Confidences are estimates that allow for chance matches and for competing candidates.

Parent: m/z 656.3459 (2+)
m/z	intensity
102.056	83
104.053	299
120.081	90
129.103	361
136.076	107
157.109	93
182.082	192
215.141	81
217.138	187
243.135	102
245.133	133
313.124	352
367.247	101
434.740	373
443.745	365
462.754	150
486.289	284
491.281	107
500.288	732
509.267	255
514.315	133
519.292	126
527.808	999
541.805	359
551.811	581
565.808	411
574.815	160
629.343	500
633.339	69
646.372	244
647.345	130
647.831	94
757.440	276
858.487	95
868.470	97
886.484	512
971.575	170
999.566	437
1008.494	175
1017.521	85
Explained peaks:
182.082  y1
313.124  y2
367.247  b3
514.315  b4
629.343  b5
757.440  b6
886.484  b7
443.745  b7++
999.566  b8
500.288  b8++
565.808  b9++
868.470  b7-H2O
434.740  b7-H2O++
491.281  b8-H2O++
858.487  a7
971.575  a8
647.345  prec-H2O++
647.831  prec-NH3++
215.141  int EL-CO
217.138  int LM-CO
243.135  int EL
245.133  int LM
102.056  imm E
104.053  imm M
120.081  imm F
136.076  imm Y
Proposed peptide: RPLFDKELMY (99%)
Chemical formula: C61H94N14O16S; Neutral mass: 1310.677 Da; Peptide ends: one end was not made by the enzyme; Order not shown by the fragments: R1-L3

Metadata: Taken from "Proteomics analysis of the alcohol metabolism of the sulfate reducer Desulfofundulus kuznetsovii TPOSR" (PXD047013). The sample material stems from Desulfofundulus sp. TPOSR. Experimental condition: strain: TPOSR (DSM 110707); genome: GCF_011393055.1; material: cells; treatment: methanol (20 mM) as electron donor; time: mid-exponential phase. Proteins were cut into peptides with trypsin. MS instrument: Orbitrap Exploris 480 | fragmentation: HCD.